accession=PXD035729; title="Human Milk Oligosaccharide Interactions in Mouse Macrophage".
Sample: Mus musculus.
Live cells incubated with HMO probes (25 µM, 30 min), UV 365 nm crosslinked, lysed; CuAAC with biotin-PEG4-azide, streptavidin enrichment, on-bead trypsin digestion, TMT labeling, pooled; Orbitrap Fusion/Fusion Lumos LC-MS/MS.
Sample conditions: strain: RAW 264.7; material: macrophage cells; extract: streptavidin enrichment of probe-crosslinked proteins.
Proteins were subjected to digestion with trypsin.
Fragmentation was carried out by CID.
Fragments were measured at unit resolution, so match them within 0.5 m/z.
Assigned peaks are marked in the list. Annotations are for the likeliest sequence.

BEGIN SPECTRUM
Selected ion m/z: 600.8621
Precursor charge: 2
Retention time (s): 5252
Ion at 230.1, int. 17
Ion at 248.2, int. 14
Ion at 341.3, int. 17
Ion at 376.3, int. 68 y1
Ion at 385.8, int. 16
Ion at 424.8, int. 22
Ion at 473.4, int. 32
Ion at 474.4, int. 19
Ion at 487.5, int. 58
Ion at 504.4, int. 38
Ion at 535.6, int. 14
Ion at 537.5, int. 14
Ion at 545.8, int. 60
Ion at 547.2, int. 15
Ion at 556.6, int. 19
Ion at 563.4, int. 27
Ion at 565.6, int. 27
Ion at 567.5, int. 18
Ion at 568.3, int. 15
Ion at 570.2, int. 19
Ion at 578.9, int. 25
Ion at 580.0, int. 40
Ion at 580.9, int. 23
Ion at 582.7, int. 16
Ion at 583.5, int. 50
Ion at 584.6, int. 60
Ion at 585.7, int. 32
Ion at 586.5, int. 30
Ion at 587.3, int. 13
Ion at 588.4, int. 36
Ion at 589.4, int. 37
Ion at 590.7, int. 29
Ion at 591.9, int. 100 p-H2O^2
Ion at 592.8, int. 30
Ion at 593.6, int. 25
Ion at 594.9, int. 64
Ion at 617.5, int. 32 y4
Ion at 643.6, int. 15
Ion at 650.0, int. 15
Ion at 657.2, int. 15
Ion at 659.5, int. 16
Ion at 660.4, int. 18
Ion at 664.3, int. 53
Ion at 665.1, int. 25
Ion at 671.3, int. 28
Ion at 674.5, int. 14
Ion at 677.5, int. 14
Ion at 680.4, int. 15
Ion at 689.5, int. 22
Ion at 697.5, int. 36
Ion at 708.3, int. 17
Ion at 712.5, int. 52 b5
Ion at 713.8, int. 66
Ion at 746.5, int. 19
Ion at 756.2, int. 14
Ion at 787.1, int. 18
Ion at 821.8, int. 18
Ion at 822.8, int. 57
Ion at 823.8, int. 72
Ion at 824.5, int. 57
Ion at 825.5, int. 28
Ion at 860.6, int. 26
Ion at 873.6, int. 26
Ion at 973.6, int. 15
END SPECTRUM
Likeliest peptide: (+229.16)-PPC(+57.02)GALK(+229.16) (prob. 30%) or NILDQQLK(+229.16) (prob. 30%) or something unlisted (prob. 40%)
The evidence is split between these peptides.
Observed mass: 1199.710 Da